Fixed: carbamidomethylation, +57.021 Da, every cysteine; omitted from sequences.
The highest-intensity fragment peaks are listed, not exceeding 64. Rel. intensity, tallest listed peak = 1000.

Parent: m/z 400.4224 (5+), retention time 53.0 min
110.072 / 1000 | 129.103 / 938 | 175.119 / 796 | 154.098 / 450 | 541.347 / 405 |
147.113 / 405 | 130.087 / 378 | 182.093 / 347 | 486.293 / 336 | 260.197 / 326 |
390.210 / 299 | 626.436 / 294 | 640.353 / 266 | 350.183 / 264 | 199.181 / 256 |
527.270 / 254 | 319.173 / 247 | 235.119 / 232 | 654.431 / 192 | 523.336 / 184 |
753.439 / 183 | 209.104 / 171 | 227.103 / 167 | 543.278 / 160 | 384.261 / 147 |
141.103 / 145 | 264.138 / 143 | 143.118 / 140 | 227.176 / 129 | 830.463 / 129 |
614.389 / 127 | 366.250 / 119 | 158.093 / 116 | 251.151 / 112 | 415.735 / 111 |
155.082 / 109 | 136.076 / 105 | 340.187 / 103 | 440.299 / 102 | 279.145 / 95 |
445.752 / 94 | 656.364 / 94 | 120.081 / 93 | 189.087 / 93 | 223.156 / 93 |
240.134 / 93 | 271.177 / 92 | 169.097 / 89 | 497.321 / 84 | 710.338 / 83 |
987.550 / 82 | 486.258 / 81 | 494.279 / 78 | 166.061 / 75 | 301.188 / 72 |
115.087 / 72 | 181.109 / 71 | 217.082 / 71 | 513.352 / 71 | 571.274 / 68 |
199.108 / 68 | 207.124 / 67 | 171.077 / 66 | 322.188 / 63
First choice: QAPAPT[Dehydrated]AHAALPHLLHASGR
Chance of being right: 0.35
Competing matches: another sequence or form 0.65
Observed mass: 1997.076 Da
Peak annotations:
110.072	imm. H
175.119	y1
182.093	b2-H2O
390.210	y4
640.353	y6
350.183	b4-H2O
527.270	y5
319.173	y3
753.439	y7
264.138	y5^2
158.093	y1-NH3
279.145	b3-H2O
445.752	y8^2
240.134	APA internal
987.550	y9
494.279	y9^2
322.188	LHA internal

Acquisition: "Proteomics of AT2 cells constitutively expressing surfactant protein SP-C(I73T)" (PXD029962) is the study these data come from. Species sampled: Mus musculus. Sample conditions: strain: C57BL/6J; material: isolated lung alveolar type 2 cells; genotype: Sftpc I73T knock-in with Emc3 deletion in AT2 cells (I73T/CreERT;Emc3 flox/flox). The proteins had been digested by trypsin. The instrument in this experiment was Q Exactive HF; ions were fragmented by HCD.